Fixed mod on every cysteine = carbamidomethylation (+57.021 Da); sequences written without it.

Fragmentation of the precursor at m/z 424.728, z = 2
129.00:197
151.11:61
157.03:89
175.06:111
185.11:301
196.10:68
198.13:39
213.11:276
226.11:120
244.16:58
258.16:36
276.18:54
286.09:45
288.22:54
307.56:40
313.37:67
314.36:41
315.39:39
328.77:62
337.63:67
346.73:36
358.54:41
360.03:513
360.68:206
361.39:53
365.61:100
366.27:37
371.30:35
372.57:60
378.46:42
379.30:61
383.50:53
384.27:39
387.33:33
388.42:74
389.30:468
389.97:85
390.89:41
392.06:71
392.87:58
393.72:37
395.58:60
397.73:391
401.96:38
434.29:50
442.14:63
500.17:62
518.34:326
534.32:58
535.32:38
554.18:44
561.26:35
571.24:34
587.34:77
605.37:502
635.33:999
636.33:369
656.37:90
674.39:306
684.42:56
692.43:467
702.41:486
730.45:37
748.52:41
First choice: [Formyl]-KSSETLR
Probability correct: 50%
Lower-ranked matches: KS[Formyl]SETLR (20%); K[Formyl]SSETLR (20%)
The fragments leave the site open.
Measured neutral mass: 847.441 Da
Peaks accounted for (best match):
129.00:197 <a1+>
151.11:61 <unknown>
157.03:89 <b1+>
175.06:111 <y1+>
185.11:301 <unknown>
196.10:68 <unknown>
198.13:39 <unknown>
213.11:276 <unknown>
226.11:120 <b2-H2O+>
244.16:58 <b2+>
258.16:36 <unknown>
276.18:54 <unknown>
286.09:45 <unknown>
288.22:54 <y2+>
307.56:40 <unknown>
313.37:67 <unknown>
314.36:41 <unknown>
315.39:39 <unknown>
328.77:62 <unknown>
337.63:67 <unknown>
346.73:36 <unknown>
358.54:41 <unknown>
360.03:513 <unknown>
360.68:206 <unknown>
361.39:53 <unknown>
365.61:100 <unknown>
366.27:37 <unknown>
371.30:35 <y3-H2O+>
372.57:60 <unknown>
378.46:42 <unknown>
379.30:61 <unknown>
383.50:53 <unknown>
384.27:39 <unknown>
387.33:33 <unknown>
388.42:74 <unknown>
389.30:468 <y3+>
389.97:85 <unknown>
390.89:41 <unknown>
392.06:71 <unknown>
392.87:58 <unknown>
393.72:37 <unknown>
395.58:60 <unknown>
397.73:391 <unknown>
401.96:38 <unknown>
434.29:50 <unknown>
442.14:63 <b4-H2O+>
500.17:62 <unknown>
518.34:326 <y4+>
534.32:58 <unknown>
535.32:38 <unknown>
554.18:44 <unknown>
561.26:35 <b5+>
571.24:34 <unknown>
587.34:77 <y5-H2O+>
605.37:502 <y5+>
635.33:999 <unknown>
636.33:369 <unknown>
656.37:90 <b6-H2O+>
674.39:306 <b6+>
684.42:56 <unknown>
692.43:467 <y6+>
702.41:486 <unknown>
730.45:37 <unknown>
748.52:41 <unknown>

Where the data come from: Organisms in this study: Mus musculus and Rattus norvegicus. Sample details: material: brain membrane fraction; treatment: affinity purification with anti-NRX1-3; method: Orbitrap Elite, CID top10. The protein sample was treated with trypsin for digestion. Fragmentation technique: CID. Fragment masses are of low resolution, good to about 0.5 m/z.